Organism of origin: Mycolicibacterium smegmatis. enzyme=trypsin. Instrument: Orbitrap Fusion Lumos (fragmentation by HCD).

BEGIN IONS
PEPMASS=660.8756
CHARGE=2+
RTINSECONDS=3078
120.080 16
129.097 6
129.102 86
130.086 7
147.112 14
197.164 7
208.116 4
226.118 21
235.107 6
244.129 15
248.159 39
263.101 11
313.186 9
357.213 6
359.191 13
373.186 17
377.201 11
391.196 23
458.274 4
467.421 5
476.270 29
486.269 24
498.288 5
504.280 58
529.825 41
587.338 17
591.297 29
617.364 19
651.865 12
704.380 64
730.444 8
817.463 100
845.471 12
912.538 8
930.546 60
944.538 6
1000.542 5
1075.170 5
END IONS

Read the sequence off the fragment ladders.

For precursor m/z 660.8756 and charge 2+: neutral mass 1319.737 Da.

y series, read from the C-terminus, starting from water plus a proton (19.018):
y1 147.112: +128.094 = K
y2 248.159: +101.047 = T
y3 377.201: +129.042 = E
y4 476.270: +99.069 = V
y5 591.297: +115.027 = D
y6 704.380: +113.083 = L/I
y7 817.463: +113.083 = L/I
y8 930.546: +113.083 = L/I
The last y ion falls 390.20 short of MH+, which corresponds to residues not identified by this step

b ions, from the N-terminus, starting at a proton (1.007):
b2 263.101: +262.094 = a gap, perhaps D + F, or M + M
b3 391.196: +128.095 = K
b4 504.280: +113.084 = L/I
b5 617.364: +113.084 = L/I
b6 730.444: +113.080 = L/I
b7 845.471: +115.027 = D
b8 944.538: +99.067 = V
From the final b ion to the full peptide (MH+, water subtracted): 358.20 = residues not identified by this step

Together the steps give {262.094}KLLLDVETK, with each open stretch written as its mass. I and L are not distinguished.

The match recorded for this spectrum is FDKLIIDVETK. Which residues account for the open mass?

- FD: calculated 262.095, observed 262.094
The peptide's calculated mass is 1319.734 Da.

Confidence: 99%
Assignments:
mz,ion
120.080,immonium F
129.102,y1-H2O
130.086,y1-NH3
147.112,y1
235.107,a2
244.129,internal DK
248.159,y2
263.101,b2
357.213,b6-NH3(2+)
359.191,y3-H2O
373.186,b3-H2O
377.201,y3
391.196,b3
476.270,y4
486.269,b4-H2O
504.280,b4
529.825,y9(2+)
587.338,y10(2+)
591.297,y5
617.364,b5
651.865,prec-H2O(2+)
704.380,y6
730.444,b6
817.463,y7
845.471,b7
912.538,y8-H2O
930.546,y8
944.538,b8